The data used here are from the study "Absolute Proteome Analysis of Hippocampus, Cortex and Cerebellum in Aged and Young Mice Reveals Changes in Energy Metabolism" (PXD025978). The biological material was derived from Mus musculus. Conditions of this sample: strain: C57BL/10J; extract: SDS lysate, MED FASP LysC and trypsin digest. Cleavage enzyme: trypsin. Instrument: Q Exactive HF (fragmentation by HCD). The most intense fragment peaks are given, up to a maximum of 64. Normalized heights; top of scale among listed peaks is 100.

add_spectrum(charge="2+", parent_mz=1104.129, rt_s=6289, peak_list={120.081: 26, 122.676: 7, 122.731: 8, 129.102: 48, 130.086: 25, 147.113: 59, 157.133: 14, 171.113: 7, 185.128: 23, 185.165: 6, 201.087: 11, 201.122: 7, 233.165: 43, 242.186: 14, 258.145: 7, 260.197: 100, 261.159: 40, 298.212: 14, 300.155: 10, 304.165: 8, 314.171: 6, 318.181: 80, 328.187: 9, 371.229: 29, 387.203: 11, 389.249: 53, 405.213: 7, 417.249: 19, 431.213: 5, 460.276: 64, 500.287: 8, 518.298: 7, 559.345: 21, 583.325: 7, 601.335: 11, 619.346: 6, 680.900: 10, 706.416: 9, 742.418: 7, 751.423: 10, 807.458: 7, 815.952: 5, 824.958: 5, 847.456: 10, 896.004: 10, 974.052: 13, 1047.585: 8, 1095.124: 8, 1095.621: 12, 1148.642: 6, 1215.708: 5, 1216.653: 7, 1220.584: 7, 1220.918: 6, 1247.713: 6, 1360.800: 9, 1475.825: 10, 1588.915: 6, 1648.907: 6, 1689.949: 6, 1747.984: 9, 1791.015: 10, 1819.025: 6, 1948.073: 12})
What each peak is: 120.081 [imm. F]; 129.102 [y1-H2O]; 130.086 [y1-NH3]; 147.113 [y1]; 171.113 [internal-VA]; 201.087 [internal-AE]; 201.122 [internal-VT]; 233.165 [a2]; 242.186 [y2-H2O]; 258.145 [internal-GVT]; 260.197 [y2]; 261.159 [b2]; 300.155 [internal-VAE]; 304.165 [internal-FGV]; 314.171 [internal-AEL]; 318.181 [b3]; 328.187 [internal-DIV]; 371.229 [y3-H2O]; 405.213 [internal-FGVT]; 417.249 [b4]; 431.213 [internal-TTLD]; 460.276 [y4]; 500.287 [b5-H2O]; 518.298 [b5]; 559.345 [y5]; 601.335 [b6-H2O]; 619.346 [b6]; 680.900 [y12++]; 706.416 [y6]; 742.418 [b14-H2O++]; 751.423 [b14++]; 807.458 [y7]; 815.952 [b15-H2O++]; 824.958 [b15++]; 847.456 [b8]; 896.004 [y16++]; 974.052 [y18++]; 1047.585 [y19++]; 1095.124 [precursor-H2O++]; 1095.621 [precursor-NH3++]; 1148.642 [y10]; 1215.708 [b11]; 1247.713 [y11]; 1360.800 [y12]; 1475.825 [y13]; 1588.915 [y14]; 1648.907 [b15]; 1689.949 [y15]; 1747.984 [b16]; 1791.015 [y16]; 1819.025 [b17]; 1948.073 [b18]
Likeliest peptide: IFGVTTLDIVRANTFVAELK, 99%
Mods: none
Formula: C102H167N25O29
Calculated monoisotopic mass: 2206.2362 Da
Matched intensity: 84%
Cleavages seen: 18 of 19
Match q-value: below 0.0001
Protein match: Malate dehydrogenase, mitochondrial (Mdh2, P08249)
Residues: 166-185
Measured neutral mass: 2206.243 Da
Order taken from the database: A12-N13